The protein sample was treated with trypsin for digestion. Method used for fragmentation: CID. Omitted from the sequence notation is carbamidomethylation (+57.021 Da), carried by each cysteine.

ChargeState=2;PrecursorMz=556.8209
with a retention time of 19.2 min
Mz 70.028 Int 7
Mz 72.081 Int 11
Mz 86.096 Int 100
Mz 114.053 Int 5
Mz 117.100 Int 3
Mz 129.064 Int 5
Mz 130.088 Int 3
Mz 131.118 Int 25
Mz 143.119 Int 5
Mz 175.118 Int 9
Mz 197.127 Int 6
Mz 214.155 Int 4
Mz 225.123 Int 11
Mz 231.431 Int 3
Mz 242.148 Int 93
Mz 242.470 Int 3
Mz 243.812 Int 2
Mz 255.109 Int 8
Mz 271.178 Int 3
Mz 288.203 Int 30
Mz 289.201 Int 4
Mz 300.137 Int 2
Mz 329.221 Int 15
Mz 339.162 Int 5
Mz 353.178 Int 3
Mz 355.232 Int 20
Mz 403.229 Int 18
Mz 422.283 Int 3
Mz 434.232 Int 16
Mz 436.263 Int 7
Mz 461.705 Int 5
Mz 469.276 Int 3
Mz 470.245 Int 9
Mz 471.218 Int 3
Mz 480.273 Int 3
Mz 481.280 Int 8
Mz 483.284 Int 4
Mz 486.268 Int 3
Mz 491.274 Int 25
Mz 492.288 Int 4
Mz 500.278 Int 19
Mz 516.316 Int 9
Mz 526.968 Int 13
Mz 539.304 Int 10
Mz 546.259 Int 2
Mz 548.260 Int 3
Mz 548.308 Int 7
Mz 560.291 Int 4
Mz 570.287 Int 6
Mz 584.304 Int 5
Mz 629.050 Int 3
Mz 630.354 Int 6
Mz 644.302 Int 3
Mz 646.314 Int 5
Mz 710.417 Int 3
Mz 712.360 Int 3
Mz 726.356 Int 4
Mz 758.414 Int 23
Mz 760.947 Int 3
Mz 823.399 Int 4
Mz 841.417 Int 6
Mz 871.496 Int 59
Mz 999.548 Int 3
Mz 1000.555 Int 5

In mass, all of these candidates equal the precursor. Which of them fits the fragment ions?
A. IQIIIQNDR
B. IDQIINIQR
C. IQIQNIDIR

Candidate C. For the b and y ions, the match counts are 7 for A, 3 for B and 13 for C.

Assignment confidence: 99%
Assigned peaks:
ion	m/z
y1	175.118
y2	288.203
y3	403.229
y4	516.316
y5	630.354
y6	758.414
y7	871.496
y8	999.548
y8^2	500.278
b2	242.148
b3	355.232
b4	483.284
b6	710.417
y2-NH3	271.178
y8-H2O^2	491.274
b2-NH3	225.123
a2	214.155
precursor-NH3^2	548.308
int IQNI	469.276
int QNID	471.218
imm. L/I	86.096